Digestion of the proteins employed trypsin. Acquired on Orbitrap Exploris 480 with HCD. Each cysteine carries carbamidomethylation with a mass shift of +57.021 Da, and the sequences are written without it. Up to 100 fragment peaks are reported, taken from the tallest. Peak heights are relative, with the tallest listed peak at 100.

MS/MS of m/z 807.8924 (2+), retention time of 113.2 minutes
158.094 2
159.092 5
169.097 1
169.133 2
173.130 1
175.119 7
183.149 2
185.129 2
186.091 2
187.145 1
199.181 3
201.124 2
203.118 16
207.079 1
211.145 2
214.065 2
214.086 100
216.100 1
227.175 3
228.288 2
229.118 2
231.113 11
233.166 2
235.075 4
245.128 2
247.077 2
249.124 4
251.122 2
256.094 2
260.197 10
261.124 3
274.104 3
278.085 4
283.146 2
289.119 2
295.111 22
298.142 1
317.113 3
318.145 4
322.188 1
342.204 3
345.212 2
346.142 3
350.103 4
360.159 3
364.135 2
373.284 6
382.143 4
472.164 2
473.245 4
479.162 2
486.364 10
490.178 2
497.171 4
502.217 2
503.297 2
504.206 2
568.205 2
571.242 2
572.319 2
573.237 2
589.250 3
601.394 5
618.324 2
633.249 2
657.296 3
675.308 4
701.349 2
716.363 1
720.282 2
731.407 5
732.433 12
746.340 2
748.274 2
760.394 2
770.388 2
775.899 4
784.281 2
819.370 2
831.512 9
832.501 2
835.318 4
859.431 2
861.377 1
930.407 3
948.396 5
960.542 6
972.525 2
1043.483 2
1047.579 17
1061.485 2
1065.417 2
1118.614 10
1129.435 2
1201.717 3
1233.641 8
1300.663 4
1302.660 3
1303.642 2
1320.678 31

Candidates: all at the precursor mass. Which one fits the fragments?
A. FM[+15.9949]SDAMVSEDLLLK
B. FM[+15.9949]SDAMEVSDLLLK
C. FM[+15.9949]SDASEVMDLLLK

The answer is C. b and y ion matches: 13 for A, 13 for B and 17 for C.

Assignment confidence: very strong, 99%
Peaks accounted for:
- b2-CH4SO, 231.113
- int. SDA-H2O, 256.094
- y2, 260.197
- int. SDA, 274.104
- b2, 295.111
- b3-CH4SO, 318.145
- int. DLL, 342.204
- int. VMD, 346.142
- int. M[+15.9949]SD, 350.103
- int. EVM, 360.159
- b3-H2O, 364.135
- y3, 373.284
- b3, 382.143
- int. MDLL, 473.245
- b4-H2O, 479.162
- y4, 486.364
- b4, 497.171
- b5-CH4SO, 504.206
- b5, 568.205
- y5, 601.394
- b7-CH4SO, 720.282
- y6, 732.433
- b7, 784.281
- y7, 831.512
- y8, 960.542
- y9, 1047.579
- b10-CH4SO, 1065.417
- y10, 1118.614
- b10, 1129.435
- y11, 1233.641
- y12-H2O, 1302.660
- y12-NH3, 1303.642
- y12, 1320.678